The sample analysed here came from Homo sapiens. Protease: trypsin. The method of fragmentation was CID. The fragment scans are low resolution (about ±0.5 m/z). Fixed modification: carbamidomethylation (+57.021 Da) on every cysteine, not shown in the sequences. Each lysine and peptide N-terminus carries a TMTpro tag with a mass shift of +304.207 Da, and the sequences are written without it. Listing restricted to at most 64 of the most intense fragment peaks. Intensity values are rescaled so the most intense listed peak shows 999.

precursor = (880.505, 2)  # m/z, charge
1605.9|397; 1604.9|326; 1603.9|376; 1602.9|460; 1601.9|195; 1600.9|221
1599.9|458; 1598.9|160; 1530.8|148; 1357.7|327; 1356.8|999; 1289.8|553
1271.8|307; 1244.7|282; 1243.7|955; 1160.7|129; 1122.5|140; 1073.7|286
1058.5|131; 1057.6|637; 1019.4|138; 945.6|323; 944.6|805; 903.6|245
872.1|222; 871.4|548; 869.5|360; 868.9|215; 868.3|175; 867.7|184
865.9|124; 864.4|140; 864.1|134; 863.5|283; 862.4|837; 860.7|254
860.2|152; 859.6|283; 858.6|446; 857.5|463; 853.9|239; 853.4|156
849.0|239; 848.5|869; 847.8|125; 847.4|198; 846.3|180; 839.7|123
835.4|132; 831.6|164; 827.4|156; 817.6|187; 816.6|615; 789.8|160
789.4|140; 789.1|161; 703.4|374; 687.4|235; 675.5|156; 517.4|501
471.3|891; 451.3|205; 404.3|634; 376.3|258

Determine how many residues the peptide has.
Its length is 14 residues.

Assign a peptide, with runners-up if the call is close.
VLWLSGLSEPGAAR (99%)

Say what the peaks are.
a1 at 376.3, b1 at 404.3, y5 at 471.3, b2 at 517.4, a3 at 675.5, y7 at 687.4, b3 at 703.4, b4 at 816.6, b4 13C at 817.6, y9 at 857.5, prec-H2O^2 at 871.4, b5 at 903.6, y10 at 944.6, y10 13C at 945.6, y11 at 1057.6, y11 13C at 1058.5, b7 at 1073.7, b8 at 1160.7, y12 at 1243.7, y12 13C at 1244.7, b9-H2O at 1271.8, b9 at 1289.8, y13 at 1356.8, y13 13C at 1357.7

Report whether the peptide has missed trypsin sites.
Count: 0.

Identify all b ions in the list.
b1, b2, b3, b4, b5, b7, b8 and b9.

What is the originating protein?
Cytosolic iron-sulfur assembly component 2A (CIAO2A, Q9H5X1), residues 15 to 28.